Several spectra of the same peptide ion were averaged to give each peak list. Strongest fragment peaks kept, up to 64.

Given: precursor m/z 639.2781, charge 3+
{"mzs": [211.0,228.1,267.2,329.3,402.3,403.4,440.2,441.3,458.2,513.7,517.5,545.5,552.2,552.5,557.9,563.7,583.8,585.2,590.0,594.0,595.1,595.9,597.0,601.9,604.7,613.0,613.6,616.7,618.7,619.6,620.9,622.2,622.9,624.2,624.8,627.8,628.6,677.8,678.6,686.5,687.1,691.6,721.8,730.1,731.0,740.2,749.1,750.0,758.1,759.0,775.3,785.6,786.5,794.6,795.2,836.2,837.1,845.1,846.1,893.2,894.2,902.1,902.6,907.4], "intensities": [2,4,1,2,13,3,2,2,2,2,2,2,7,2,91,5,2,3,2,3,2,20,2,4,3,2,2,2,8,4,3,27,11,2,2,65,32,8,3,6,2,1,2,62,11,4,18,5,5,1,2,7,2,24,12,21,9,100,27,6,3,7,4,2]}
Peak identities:
m/z 402.3: y4
m/z 513.7: y9++
m/z 594.0: y10++ +C(+57.02)
m/z 622.2: y11++ +G
m/z 686.5: y12++ +Q
m/z 730.1: y13++ +S
m/z 794.6: y14++ +E
m/z 845.1: y15++ +T
m/z 902.1: y16++ +N
m/z 228.1: b2 +LN
m/z 440.2: b4-H2O
m/z 836.2: y15-H2O++ or y15-NH3++
m/z 403.4: y4 iso1
Best candidate: LNTESQGC(+57.02)NHEEDAGVR
How sure: 99%
Next best: n/a
Modified residues: carbamidomethylation on C8
Calculated mass: 1914.8126 Da
Explained intensity: 39%
Source protein: Lysyl oxidase homolog 2 (Loxl2, B5DF27)
Position in protein: 410-426

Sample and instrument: The sample derives from Rattus norvegicus. These are CID spectra. Fragments were measured at unit resolution, so match them within 0.5 m/z.